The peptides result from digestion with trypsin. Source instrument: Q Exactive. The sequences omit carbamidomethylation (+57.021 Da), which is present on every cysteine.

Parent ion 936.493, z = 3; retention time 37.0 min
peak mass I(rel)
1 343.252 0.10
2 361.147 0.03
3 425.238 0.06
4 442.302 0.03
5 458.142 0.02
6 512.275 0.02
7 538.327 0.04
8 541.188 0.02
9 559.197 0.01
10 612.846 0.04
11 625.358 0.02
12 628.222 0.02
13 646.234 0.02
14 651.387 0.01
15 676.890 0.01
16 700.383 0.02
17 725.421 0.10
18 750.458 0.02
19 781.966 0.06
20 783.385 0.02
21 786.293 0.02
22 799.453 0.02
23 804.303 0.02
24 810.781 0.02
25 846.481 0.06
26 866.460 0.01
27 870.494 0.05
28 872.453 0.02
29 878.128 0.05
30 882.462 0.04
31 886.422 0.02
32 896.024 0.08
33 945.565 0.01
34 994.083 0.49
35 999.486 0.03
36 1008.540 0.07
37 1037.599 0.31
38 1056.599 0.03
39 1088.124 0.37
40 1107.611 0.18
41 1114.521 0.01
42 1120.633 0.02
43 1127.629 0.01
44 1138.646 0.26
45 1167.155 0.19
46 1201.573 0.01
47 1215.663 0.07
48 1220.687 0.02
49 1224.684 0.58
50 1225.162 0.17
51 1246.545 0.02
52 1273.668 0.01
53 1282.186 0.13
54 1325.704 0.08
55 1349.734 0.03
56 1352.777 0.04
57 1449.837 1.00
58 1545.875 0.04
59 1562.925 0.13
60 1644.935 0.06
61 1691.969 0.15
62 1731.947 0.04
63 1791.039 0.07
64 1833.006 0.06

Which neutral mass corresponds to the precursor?
Subtract 1.00728 from the m/z and multiply the result by 3: 2806.457 Da.

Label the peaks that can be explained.
442.302 -> y4, 700.383 -> y6, 799.453 -> y7, 870.494 -> y8, 1056.599 -> y10, 1127.629 -> y11, 1224.684 -> y12, 612.846 -> y12(2+), 1352.777 -> y13, 676.890 -> y13(2+), 1449.837 -> y14, 725.421 -> y14(2+), 1562.925 -> y15, 781.966 -> y15(2+), 1691.969 -> y16, 846.481 -> y16(2+), 1791.039 -> y17, 896.024 -> y17(2+), 945.565 -> y18(2+), 994.083 -> y19(2+), 1037.599 -> y20(2+), 1088.124 -> y21(2+), 1138.646 -> y22(2+), 1167.155 -> y23(2+), 1545.875 -> y15-17, 1215.663 -> y24-17(2+), 804.303 -> b9-17, 783.385 -> b16-18(2+), 425.238 -> int PVVE, 538.327 -> int PVVEI

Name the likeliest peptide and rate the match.
* ASSDNGTTSPVVEIPKPASVAVEEVPVK: probable, 90%